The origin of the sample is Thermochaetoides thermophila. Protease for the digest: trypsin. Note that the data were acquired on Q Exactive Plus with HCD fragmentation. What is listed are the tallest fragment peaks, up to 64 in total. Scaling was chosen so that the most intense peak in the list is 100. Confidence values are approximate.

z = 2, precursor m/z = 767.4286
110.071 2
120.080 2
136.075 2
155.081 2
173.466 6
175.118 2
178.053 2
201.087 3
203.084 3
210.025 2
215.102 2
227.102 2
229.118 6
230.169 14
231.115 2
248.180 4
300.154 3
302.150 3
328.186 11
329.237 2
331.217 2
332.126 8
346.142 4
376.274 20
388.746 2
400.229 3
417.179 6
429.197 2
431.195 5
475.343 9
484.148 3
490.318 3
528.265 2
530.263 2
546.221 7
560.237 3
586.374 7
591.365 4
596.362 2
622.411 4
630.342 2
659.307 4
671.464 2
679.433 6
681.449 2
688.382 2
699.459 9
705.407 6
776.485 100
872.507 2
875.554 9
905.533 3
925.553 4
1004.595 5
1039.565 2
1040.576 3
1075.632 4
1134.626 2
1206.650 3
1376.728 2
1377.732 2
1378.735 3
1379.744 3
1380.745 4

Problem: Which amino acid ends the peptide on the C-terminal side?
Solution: Lysine (K)

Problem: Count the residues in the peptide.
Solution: It contains 12 residues.

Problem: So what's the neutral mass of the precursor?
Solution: Neutral mass = 2 × (m/z − 1.00728) = 1532.843 Da.

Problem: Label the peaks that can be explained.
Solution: 376.274 y1+; 475.343 y2+; 622.411 y3+; 679.433 y4+; 776.485 y5+; 875.554 y6+; 1004.595 y7+; 1075.632 y8+; 229.118 b2+; 328.186 b3+; 530.263 b5+; 659.307 b6+; 155.081 internal PG; 201.087 internal AE; 203.084 internal MA; 215.102 internal DV; 231.115 internal VM; 300.154 internal AEV; 302.150 internal PGF; 332.126 internal MAE; 346.142 internal DVM; 417.179 internal DVMA; 431.195 internal VMAE; 120.080 immonium F; 230.169 tag ion

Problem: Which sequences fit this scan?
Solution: IDVMAEVPGFVK(+229.16)
Confidence in the match: 99%